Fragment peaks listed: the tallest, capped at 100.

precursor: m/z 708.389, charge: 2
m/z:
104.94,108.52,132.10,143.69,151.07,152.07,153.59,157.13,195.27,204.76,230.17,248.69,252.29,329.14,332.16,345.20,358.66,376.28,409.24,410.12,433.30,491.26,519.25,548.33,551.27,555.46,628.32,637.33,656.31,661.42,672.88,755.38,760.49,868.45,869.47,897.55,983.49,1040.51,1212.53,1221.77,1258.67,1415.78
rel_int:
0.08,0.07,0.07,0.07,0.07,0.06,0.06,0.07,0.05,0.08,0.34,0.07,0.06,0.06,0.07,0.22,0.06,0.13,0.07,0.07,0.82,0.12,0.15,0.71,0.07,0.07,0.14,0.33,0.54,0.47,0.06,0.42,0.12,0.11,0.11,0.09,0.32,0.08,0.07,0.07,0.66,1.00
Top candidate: (+229.16)-DC(+71.04)HVIDGK(+229.16)
ID confidence: very strong
Modifications: a TMT 6/10/11-plex tag on the N-terminus, propionamide on C2 and a TMT 6/10/11-plex tag on K8 | Chemical formula: C55[13C]8H104N14[15N]2O18S | Backbone bonds with an ion: 7 of 7 | Source protein: Tubulin polymerization-promoting protein (Tppp, Q7TQD2) | Species: Mus musculus | Order not shown by the fragments: none
Matched peaks: y1 = 376.28 | y2 = 433.30 | y3 = 548.33 | y4 = 661.42 | y5 = 760.49 | y6 = 897.55 | b1 = 345.20 | b2 = 519.25 | b3 = 656.31 | b4 = 755.38 | b6 = 983.49 | b7 = 1040.51 | a2 = 491.26 | a3 = 628.32 | p = 1415.78 | tag ion = 230.17

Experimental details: Sample from Mus musculus. Sample conditions: material: brain myelin; mixed conditions: wild type and FA2H knockout at 6, 13 and 17 months. The proteins underwent trypsin digestion. Instrument: LTQ Orbitrap Velos. The peak lists were processed by MaxQuant, which moves fragments of known charge to their 1+ m/z.